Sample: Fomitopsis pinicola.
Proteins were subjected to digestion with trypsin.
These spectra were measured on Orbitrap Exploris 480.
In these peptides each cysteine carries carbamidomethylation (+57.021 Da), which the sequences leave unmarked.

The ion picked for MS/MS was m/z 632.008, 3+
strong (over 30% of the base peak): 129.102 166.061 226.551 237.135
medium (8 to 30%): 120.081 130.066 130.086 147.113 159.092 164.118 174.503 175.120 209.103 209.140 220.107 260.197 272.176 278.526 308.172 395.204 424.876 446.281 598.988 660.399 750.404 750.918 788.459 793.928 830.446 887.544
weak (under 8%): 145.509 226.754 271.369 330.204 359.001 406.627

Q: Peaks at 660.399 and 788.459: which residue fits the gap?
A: Taking the difference yields 128.060, in agreement with glutamine (Q), residue mass 128.059.

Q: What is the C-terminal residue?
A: Lysine [K].

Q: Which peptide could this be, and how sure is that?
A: VHASPEEEKVQTLWLK
Estimated confidence: 99%

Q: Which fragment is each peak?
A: 147.113 (y1); 260.197 (y2); 446.281 (y3); 660.399 (y5); 788.459 (y6); 887.544 (y7); 750.404 (y12^2); 793.928 (y13^2); 598.988 (y15^3); 237.135 (b2); 308.172 (b3); 395.204 (b4); 129.102 (y1-H2O); 130.086 (y1-NH3); 209.140 (a2); 209.103 (internal-HA); 159.092 (immonium W)